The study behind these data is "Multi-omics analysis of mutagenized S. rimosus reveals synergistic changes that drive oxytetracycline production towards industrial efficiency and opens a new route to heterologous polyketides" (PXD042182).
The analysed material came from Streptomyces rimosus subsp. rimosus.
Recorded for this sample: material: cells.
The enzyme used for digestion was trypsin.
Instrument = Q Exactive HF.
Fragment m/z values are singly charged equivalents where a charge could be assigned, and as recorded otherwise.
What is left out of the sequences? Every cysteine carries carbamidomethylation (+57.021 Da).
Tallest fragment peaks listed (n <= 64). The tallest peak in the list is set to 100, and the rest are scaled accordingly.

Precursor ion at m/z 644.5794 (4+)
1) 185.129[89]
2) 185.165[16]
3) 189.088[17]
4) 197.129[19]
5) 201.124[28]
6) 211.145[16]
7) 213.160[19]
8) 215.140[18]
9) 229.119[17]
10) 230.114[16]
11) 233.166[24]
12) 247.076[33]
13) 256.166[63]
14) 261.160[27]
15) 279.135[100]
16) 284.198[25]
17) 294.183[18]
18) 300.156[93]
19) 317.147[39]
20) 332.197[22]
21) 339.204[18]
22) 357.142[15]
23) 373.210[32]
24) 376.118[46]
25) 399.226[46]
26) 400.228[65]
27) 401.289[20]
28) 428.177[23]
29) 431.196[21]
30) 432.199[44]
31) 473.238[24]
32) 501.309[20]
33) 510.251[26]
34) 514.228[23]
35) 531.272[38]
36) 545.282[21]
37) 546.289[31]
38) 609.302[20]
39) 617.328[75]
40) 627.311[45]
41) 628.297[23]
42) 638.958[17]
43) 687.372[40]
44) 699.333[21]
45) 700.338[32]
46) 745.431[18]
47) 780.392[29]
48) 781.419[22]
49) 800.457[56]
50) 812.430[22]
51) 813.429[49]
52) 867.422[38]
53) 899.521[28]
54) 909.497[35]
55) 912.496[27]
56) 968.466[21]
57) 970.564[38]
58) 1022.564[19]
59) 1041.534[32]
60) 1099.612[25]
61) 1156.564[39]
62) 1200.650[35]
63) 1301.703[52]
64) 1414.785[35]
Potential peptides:
1) STGALAAALVGHQSETLTSYAELER (highly likely)
Modifications: none | Calculated mass: 2574.2926 Da | Mass error: -1.6 ppm | Intensity explained: 12% | Bond coverage: 7 of 24 | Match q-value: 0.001 | Species: Streptomyces rimosus | Order not shown by the fragments: S1-T2, G3-A4, L5-L17, E22-R25
Explained peaks:
| m/z | ion |
|---|---|
| 189.088 | b2 |
| 317.147 | b4 |
| 546.289 | y4 |
| 617.328 | y5 |
| 780.392 | y6 |
| 867.422 | y7 |
| 968.466 | y8 |